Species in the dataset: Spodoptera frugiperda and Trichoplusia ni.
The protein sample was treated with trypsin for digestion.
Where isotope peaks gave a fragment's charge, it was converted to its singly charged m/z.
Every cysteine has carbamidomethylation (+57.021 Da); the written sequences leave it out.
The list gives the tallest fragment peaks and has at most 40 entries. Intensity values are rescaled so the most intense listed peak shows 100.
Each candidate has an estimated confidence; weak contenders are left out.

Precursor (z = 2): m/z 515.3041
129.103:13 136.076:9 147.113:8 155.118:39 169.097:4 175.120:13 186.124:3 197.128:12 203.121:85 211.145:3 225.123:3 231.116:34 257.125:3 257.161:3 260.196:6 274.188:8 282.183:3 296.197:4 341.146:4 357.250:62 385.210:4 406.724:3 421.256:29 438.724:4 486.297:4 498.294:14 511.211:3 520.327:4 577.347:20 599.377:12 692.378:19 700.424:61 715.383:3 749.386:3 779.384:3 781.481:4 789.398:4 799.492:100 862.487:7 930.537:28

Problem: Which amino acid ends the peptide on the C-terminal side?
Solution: K = lysine.

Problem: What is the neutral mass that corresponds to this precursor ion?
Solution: Evaluating 2 × (m/z − 1.00728) gives 1028.594 Da.

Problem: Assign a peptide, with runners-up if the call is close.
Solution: VMVTLEPLK, 0.99

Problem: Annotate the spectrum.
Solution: 147.113 y(1), 260.196 y(2), 357.250 y(3), 486.297 y(4), 599.377 y(5), 700.424 y(6), 799.492 y(7), 930.537 y(8), 231.116 b(2), 129.103 y(1)-H2O, 781.481 y(7)-H2O, 203.121 a(2), 211.145 int(PL)

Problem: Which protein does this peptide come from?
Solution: Probable glutamine--tRNA ligase (LOC113508384, A0A7E5X451, Trichoplusia ni), residues 575 to 583.

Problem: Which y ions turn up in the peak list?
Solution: y1, y2, y3, y4, y5, y6, y7 and y8.

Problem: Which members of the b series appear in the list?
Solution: b2.

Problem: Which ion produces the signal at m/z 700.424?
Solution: It is y(6) at m/z 700.424: the last 6 residues (TLEPLK), charge 1+.